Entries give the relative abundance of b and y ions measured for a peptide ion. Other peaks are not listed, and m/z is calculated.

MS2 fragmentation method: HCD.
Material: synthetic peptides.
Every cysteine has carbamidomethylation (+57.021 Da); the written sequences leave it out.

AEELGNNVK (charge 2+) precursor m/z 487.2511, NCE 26
- 147.113 : 6 [y1]
- 201.087 : 74 [b2]
- 246.181 : 4 [y2]
- 322.690 : 5 [y6^2]
- 330.130 : 32 [b3]
- 360.224 : 3 [y3]
- 387.211 : 3 [y7^2]
- 443.214 : 5 [b4]
- 451.733 : 2 [y8^2]
- 474.267 : 6 [y4]
- 531.289 : 77 [y5]
- 644.373 : 52 [y6]
- 773.415 : 100 [y7]
- 902.458 : 4 [y8]

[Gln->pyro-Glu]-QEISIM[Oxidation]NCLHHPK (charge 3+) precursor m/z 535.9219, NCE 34
- 147.113 : 8 [y1]
- 241.082 : 22 [b2]
- 244.166 : 80 [y2]
- 354.166 : 10 [b3]
- 381.224 : 30 [y3]
- 396.203 : 3 [y6^2]
- 441.198 : 12 [b4]
- 453.224 : 11 [y7^2]
- 526.742 : 65 [y8^2]
- 583.284 : 32 [y9^2]
- 626.800 : 100 [y10^2]
- 631.367 : 10 [y5]
- 683.342 : 10 [y11^2]
- 791.398 : 10 [y6]
- 905.441 : 18 [y7]
- 1052.476 : 9 [y8]

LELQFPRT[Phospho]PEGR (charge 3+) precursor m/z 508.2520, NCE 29
- 175.119 : 9 [y1]
- 232.140 : 19 [y2]
- 243.134 : 67 [b2]
- 446.705 : 36 [y7^2]
- 458.236 : 53 [y4]
- 484.277 : 5 [b4]
- 520.240 : 37 [y8^2]
- 584.269 : 14 [y9^2]
- 640.811 : 100 [y10^2]
- 705.332 : 29 [y11^2]

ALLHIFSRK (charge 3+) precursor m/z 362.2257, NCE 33
- 147.113 : 6 [y1]
- 185.128 : 8 [b2]
- 303.214 : 2 [y2]
- 325.703 : 2 [y5^2]
- 390.246 : 14 [y3]
- 394.232 : 77 [y6^2]
- 435.271 : 2 [b4]
- 450.774 : 14 [y7^2]
- 507.316 : 4 [y8^2]
- 537.314 : 80 [y4]
- 650.398 : 100 [y5]
- 787.457 : 14 [y6]

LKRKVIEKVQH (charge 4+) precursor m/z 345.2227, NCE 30
- 156.077 : 100 [y1]
- 192.106 : 6 [y3^2]
- 284.135 : 13 [y2]
- 313.229 : 29 [b5^2]
- 369.771 : 9 [b6^2]
- 377.216 : 7 [y6^2]
- 379.568 : 13 [y9^3]
- 383.204 : 27 [y3]
- 422.266 : 77 [y10^3]
- 434.292 : 17 [b7^2]
- 498.340 : 5 [b8^2]
- 511.299 : 19 [y4]
- 526.382 : 6 [b4]
- 625.451 : 13 [b5]
- 640.341 : 15 [y5]
- 738.535 : 4 [b6]
- 867.577 : 8 [b7]

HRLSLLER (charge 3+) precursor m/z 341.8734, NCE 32
- 147.587 : 33 [b2^2]
- 175.119 : 74 [y1]
- 204.129 : 9 [b3^2]
- 209.126 : 2 [y3^2]
- 247.645 : 41 [b4^2]
- 294.167 : 33 [b2]
- 304.162 : 66 [y2]
- 360.729 : 5 [b6^2]
- 407.251 : 3 [b3]
- 417.246 : 100 [y3]
- 443.777 : 31 [y7^2]
- 494.283 : 42 [b4]
- 530.330 : 24 [y4]
- 607.367 : 26 [b5]
- 617.362 : 17 [y5]
- 720.452 : 2 [b6]
- 730.446 : 13 [y6]

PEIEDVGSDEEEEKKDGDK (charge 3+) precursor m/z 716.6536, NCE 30
- 147.113 : 8 [y1]
- 227.103 : 96 [b2]
- 319.161 : 20 [y3]
- 340.187 : 24 [b3]
- 434.188 : 8 [y4]
- 539.257 : 8 [y9^2]
- 562.283 : 8 [y5]
- 584.256 : 20 [b5]
- 603.778 : 4 [y10^2]
- 683.325 : 8 [b6]
- 733.318 : 48 [y13^2]
- 782.852 : 44 [y14^2]
- 840.366 : 32 [y15^2]
- 904.887 : 64 [y16^2]
- 915.400 : 8 [b16^2]
- 961.429 : 100 [y17^2]
- 1001.424 : 8 [b18^2]
- 1025.950 : 36 [y18^2]

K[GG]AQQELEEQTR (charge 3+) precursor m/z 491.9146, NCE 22
- 175.119 : 3 [y1]
- 267.138 : 3 [y4^2]
- 276.167 : 9 [y2]
- 285.653 : 5 [b4^2]
- 314.182 : 6 [b2]
- 331.659 : 4 [y5^2]
- 350.175 : 27 [b5^2]
- 388.201 : 12 [y6^2]
- 404.225 : 16 [y3]
- 406.717 : 14 [b6^2]
- 442.241 : 11 [b3]
- 452.722 : 1 [y7^2]
- 471.238 : 10 [b7^2]
- 516.751 : 2 [y8^2]
- 533.268 : 50 [y4]
- 535.759 : 3 [b8^2]
- 570.299 : 16 [b4]
- 580.781 : 1 [y9^2]
- 599.789 : 2 [b9^2]
- 662.310 : 100 [y5]
- 699.342 : 60 [b5]
- 775.394 : 29 [y6]
- 812.426 : 15 [b6]
- 904.437 : 5 [y7]
- 941.469 : 4 [b7]

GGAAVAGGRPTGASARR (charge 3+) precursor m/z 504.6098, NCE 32
- 175.119 : 14 [y1]
- 186.087 : 22 [b3]
- 257.124 : 29 [b4]
- 356.193 : 8 [b5]
- 427.230 : 2 [b6]
- 486.278 : 2 [y9^2]
- 514.789 : 5 [y10^2]
- 543.300 : 37 [y11^2]
- 578.818 : 100 [y12^2]
- 628.353 : 49 [y13^2]
- 663.871 : 17 [y14^2]
- 669.355 : 2 [b16^2]
- 699.390 : 2 [y15^2]

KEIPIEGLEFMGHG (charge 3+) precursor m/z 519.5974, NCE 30
- 201.084 : 2 [y4^2]
- 213.098 : 33 [y2]
- 258.145 : 3 [b2]
- 270.120 : 57 [y3]
- 274.618 : 8 [y5^2]
- 291.186 : 2 [b5^2]
- 339.139 : 2 [y6^2]
- 355.708 : 19 [b6^2]
- 371.229 : 57 [b3]
- 384.219 : 16 [b7^2]
- 395.681 : 4 [y7^2]
- 401.160 : 46 [y4]
- 424.192 : 1 [y8^2]
- 440.761 : 3 [b8^2]
- 468.282 : 55 [b4]
- 488.713 : 2 [y9^2]
- 505.282 : 2 [b9^2]
- 548.229 : 96 [y5]
- 581.366 : 64 [b5]
- 593.782 : 10 [y11^2]
- 677.271 : 92 [y6]
- 710.408 : 23 [b6]
- 767.430 : 100 [b7]
- 790.355 : 9 [y7]
- 847.377 : 40 [y8]
- 880.514 : 20 [b8]
- 976.419 : 14 [y9]
- 1009.556 : 11 [b9]
- 1156.625 : 2 [b10]

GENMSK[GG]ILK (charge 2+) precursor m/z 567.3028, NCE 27
- 147.113 : 47 [y1]
- 187.071 : 42 [b2]
- 260.197 : 26 [y2]
- 301.114 : 36 [b3]
- 373.281 : 16 [y3]
- 432.155 : 5 [b4]
- 474.271 : 40 [y7^2]
- 538.792 : 15 [y8^2]
- 615.419 : 19 [y4]
- 702.451 : 100 [y5]
- 761.325 : 6 [b6]
- 833.491 : 53 [y6]
- 874.409 : 19 [b7]
- 947.534 : 72 [y7]
- 987.493 : 22 [b8]